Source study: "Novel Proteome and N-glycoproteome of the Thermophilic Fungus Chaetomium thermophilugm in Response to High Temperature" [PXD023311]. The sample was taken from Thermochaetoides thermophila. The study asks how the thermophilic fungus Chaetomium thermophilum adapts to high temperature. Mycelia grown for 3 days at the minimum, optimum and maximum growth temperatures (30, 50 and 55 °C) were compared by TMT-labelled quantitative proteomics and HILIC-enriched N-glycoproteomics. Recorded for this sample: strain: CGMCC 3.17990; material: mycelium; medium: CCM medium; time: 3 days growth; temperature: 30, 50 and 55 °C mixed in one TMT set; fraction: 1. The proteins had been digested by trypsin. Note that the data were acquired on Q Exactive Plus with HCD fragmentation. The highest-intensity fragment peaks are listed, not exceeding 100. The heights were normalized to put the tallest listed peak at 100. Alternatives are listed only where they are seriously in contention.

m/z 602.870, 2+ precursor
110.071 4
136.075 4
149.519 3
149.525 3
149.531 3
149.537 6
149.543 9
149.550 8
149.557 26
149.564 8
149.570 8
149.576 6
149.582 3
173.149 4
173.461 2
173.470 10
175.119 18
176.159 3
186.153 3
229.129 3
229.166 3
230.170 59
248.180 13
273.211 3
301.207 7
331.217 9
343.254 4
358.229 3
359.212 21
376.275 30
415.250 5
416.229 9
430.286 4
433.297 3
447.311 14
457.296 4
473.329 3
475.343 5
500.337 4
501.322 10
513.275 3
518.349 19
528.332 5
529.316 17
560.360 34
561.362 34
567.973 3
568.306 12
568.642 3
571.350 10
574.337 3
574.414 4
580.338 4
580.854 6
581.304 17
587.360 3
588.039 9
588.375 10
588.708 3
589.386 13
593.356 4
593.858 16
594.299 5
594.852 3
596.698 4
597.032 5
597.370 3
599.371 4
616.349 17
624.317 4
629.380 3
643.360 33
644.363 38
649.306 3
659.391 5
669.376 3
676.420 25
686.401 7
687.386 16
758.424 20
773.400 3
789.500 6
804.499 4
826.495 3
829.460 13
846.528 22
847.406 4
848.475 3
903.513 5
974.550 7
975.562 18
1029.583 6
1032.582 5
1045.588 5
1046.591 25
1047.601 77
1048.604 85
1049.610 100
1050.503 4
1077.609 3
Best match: (+229.16)-EGLSAAAK(+229.16), 99%
Modified residues: a TMT 6/10/11-plex tag on the N-terminus and a TMT 6/10/11-plex tag on K8
Explained intensity: 31%
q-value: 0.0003
Source protein: General negative regulator of transcription subunit (CTHT_0046170, G0S9K1)
Position in protein: 105-112
Protein's organism: Chaetomium thermophilum
Annotated peaks: {"230.17": "intact tag", "331.22": "a1", "359.21": "b1", "376.28": "y1", "415.25": "y7-17^2", "416.23": "b2", "430.29": "y2-17", "447.31": "y2", "500.34": "y3-18", "501.32": "a3", "518.35": "y3", "529.32": "b3", "589.39": "y4", "593.86": "prec-18^2", "616.35": "b4", "659.39": "y5-17", "669.38": "b5-18", "676.42": "y5", "687.39": "b5", "758.42": "b6", "789.50": "y6", "829.46": "b7", "846.53": "y7"}
Looks chimeric with: (+229.16)-GAVTAGITER (2+, m/z 602.35): y1 175.12, b2 358.23, b3 457.30, b5 629.38, b6 686.40, b9 1029.58